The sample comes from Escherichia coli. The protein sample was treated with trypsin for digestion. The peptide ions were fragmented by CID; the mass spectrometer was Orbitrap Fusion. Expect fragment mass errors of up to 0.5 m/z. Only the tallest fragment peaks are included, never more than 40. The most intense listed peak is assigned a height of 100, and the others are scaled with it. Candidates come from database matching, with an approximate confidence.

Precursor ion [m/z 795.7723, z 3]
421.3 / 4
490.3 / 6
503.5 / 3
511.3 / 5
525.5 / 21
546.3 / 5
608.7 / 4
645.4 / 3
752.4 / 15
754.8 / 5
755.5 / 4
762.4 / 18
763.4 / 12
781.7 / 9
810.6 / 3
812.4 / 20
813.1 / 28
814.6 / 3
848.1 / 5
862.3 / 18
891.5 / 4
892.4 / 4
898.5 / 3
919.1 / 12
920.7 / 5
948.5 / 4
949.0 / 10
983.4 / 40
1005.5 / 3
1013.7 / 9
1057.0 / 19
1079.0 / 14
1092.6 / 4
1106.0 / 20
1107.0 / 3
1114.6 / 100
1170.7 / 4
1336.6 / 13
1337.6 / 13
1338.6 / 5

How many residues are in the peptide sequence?
It contains 16 residues.

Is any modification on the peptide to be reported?
Yes (a TMT 6/10/11-plex tag on the N-terminus and a TMT 6/10/11-plex tag on K5).

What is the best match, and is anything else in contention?
(tmt)-METTK(tmt)PSFQDVLEFVR 0.99

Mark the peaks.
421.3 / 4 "y3"
490.3 / 6 "b2"
503.5 / 3 "y8(2+)"
511.3 / 5 "none"
525.5 / 21 "b5(2+)"
546.3 / 5 "none"
608.7 / 4 "none"
645.4 / 3 "y5-18"
752.4 / 15 "none"
754.8 / 5 "b9(2+)"
755.5 / 4 "none"
762.4 / 18 "y6"
763.4 / 12 "none"
781.7 / 9 "none"
810.6 / 3 "none"
812.4 / 20 "b10(2+)"
813.1 / 28 "none"
814.6 / 3 "none"
848.1 / 5 "none"
862.3 / 18 "b11(2+)"
891.5 / 4 "none"
892.4 / 4 "none"
898.5 / 3 "none"
919.1 / 12 "none"
920.7 / 5 "none"
948.5 / 4 "y14(2+)"
949.0 / 10 "none"
983.4 / 40 "b13(2+)"
1005.5 / 3 "y8"
1013.7 / 9 "none"
1057.0 / 19 "b14(2+)"
1079.0 / 14 "none"
1092.6 / 4 "none"
1106.0 / 20 "b15(2+)"
1107.0 / 3 "none"
1114.6 / 100 "none"
1170.7 / 4 "none"
1336.6 / 13 "y11"
1337.6 / 13 "y11 isotope"
1338.6 / 5 "none"